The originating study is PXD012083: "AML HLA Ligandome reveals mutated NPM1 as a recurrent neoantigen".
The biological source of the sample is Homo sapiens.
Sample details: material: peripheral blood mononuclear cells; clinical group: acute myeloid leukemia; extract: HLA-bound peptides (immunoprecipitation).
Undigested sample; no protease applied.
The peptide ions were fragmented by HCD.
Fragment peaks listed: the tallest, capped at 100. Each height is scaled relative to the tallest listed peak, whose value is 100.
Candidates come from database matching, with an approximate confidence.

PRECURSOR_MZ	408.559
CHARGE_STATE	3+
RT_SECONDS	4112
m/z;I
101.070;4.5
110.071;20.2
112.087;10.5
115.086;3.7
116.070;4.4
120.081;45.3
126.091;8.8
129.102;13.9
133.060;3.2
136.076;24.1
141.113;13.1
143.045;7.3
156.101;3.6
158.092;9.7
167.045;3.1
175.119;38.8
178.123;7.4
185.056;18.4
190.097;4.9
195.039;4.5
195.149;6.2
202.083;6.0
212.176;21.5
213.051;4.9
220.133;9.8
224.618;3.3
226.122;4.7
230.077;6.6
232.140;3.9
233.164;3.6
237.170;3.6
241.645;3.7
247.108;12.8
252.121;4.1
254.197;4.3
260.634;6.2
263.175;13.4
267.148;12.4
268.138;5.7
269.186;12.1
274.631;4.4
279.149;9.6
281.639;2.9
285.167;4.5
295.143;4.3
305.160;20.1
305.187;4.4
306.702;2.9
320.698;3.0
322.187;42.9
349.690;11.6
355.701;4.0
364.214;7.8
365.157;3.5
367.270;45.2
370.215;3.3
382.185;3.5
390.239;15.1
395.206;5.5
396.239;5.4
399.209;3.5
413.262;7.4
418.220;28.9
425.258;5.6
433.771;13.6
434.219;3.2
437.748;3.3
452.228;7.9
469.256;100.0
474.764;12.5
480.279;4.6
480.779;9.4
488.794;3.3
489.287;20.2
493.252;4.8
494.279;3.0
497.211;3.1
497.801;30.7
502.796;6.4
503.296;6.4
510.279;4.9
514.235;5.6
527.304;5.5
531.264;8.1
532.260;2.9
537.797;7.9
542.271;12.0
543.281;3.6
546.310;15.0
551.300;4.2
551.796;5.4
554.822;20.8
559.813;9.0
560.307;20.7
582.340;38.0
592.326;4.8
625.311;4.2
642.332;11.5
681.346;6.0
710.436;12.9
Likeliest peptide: DNQRKLFFR
Match confidence: confident, 99%
Modified residues: none
Molecular formula: C55H86N18O14
Calculated mass: 1222.6571 Da
Intensity explained: 48%
Cleavages seen: 8 of 8
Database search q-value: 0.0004
Observed mass: 1222.655 Da
Residues whose order the peaks leave open: none
Annotation:
  469.256 y3
  120.081 Imm-F
  322.187 y2
  175.119 y1
  582.340 y4
  497.801 y7^2+
  554.822 y8^2+
  489.287 y7-17^2+
  305.160 y2-17
  546.310 y8-17^2+
  433.771 y6^2+
  710.436 y5
  267.148 int FF-28
  642.332 b5
  112.087 Imm-R-17
  158.092 y1-17
  452.228 y3-17
  413.262 int QRK
  230.077 b2
  202.083 a2
  514.235 b4
  425.258 y6-17^2+
  527.304 int NQRK
  213.051 b2-17
  101.070 Imm-Q
  285.167 int QR
  295.143 int FF
  625.311 b5-17
  399.209 int NQR
  370.215 y8^3+
  497.211 b4-17